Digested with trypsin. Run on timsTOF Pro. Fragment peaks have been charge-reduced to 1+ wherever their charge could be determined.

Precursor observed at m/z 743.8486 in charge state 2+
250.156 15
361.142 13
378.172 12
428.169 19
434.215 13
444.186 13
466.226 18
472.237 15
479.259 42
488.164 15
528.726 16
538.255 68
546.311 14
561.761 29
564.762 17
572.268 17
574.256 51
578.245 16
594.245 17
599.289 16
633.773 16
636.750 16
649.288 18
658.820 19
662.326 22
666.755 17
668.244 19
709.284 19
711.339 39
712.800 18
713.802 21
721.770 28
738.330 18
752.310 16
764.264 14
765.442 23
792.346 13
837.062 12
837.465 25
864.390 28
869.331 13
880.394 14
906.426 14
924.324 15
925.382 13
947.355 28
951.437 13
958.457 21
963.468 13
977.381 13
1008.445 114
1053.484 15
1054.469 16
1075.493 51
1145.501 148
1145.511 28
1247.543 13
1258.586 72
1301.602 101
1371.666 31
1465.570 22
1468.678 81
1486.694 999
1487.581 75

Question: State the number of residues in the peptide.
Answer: Residue count: 14.

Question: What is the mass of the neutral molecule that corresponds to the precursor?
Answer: Evaluating 2 × (m/z − 1.00728) gives 1485.683 Da.

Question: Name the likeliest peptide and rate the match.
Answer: N[Deamidated]IIHGSDSVESAEK
Reliability: confident, 98%

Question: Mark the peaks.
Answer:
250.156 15 ?
361.142 13 ?
378.172 12 ?
428.169 19 ?
434.215 13 ?
444.186 13 ?
466.226 18 ?
472.237 15 ?
479.259 42 b(4)
488.164 15 ?
528.726 16 ?
538.255 68 ?
546.311 14 ?
561.761 29 b(11)-H2O++
564.762 17 ?
572.268 17 ?
574.256 51 ?
578.245 16 ?
594.245 17 ?
599.289 16 ?
633.773 16 ?
636.750 16 ?
649.288 18 ?
658.820 19 ?
662.326 22 y(6)
666.755 17 ?
668.244 19 ?
709.284 19 ?
711.339 39 ?
712.800 18 ?
713.802 21 ?
721.770 28 ?
738.330 18 b(7)
752.310 16 ?
764.264 14 ?
765.442 23 ?
792.346 13 ?
837.062 12 ?
837.465 25 ?
864.390 28 y(8)
869.331 13 ?
880.394 14 ?
906.426 14 b(9)-H2O
924.324 15 ?
925.382 13 ?
947.355 28 ?
951.437 13 y(9)
958.457 21 ?
963.468 13 ?
977.381 13 ?
1008.445 114 y(10)
1053.484 15 b(10)
1054.469 16 ?
1075.493 51 ?
1145.501 148 ?
1145.511 28 y(11)
1247.543 13 ?
1258.586 72 y(12)
1301.602 101 ?
1371.666 31 y(13)
1465.570 22 ?
1468.678 81 ?
1486.694 999 prec
1487.581 75 ?

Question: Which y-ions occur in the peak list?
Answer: y6, y8, y9, y10, y11, y12 and y13.

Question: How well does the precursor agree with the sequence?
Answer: The computed m/z is 743.8546; the error is therefore -8.1 ppm.

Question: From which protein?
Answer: Nucleoside diphosphate kinase B (Nme2, Q01768), residues 115 to 128 (shared; other genes: 1).